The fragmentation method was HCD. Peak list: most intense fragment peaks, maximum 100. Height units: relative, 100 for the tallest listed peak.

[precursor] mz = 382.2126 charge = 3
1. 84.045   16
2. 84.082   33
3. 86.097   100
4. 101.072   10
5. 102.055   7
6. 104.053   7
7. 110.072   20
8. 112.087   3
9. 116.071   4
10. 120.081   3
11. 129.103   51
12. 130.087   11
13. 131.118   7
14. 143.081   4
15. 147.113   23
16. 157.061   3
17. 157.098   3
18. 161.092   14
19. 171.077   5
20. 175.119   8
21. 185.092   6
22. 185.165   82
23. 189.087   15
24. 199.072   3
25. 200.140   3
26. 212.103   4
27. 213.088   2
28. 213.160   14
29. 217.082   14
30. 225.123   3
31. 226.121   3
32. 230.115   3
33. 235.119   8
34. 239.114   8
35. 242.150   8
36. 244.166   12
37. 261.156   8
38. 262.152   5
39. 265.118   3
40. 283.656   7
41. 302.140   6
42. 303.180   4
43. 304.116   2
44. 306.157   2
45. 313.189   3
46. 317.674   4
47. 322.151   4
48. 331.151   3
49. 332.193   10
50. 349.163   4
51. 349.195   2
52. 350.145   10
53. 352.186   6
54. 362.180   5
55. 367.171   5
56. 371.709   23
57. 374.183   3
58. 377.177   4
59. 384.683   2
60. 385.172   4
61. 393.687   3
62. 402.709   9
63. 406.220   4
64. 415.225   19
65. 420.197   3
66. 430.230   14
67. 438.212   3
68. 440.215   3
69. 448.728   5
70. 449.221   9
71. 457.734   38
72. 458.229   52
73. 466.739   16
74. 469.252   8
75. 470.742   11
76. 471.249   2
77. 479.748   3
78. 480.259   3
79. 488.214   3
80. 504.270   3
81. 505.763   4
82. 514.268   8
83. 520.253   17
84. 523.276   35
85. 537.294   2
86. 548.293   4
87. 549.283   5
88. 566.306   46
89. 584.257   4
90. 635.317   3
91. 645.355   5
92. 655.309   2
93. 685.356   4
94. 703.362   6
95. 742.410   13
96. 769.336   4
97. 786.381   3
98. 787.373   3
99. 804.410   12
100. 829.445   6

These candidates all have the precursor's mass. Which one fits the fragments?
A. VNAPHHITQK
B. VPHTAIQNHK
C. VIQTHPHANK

C, i.e. VIQTHPHANK.

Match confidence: 0.99
Peaks accounted for:
84.045 → imm Q-NH3
84.082 → imm K-NH3
86.097 → imm L/I
101.072 → imm Q
110.072 → imm H
129.103 → y1-H2O
130.087 → y1-NH3
147.113 → y1
185.165 → a2
212.103 → QT-H2O internal
213.160 → b2
230.115 → QT internal
235.119 → HP internal
239.114 → TH internal
242.150 → IQ internal
261.156 → y2
283.656 → y5^2
306.157 → PHA internal
332.193 → y3
349.163 → QTH-H2O internal
352.186 → y6^2
367.171 → QTH internal
402.709 → y7^2
420.197 → PHAN internal
457.734 → y8-H2O^2
458.229 → y8-NH3^2
466.739 → y8^2
469.252 → y4
480.259 → IQTH internal
523.276 → y9^2
549.283 → y5-NH3
566.306 → y5
703.362 → y6
804.410 → y7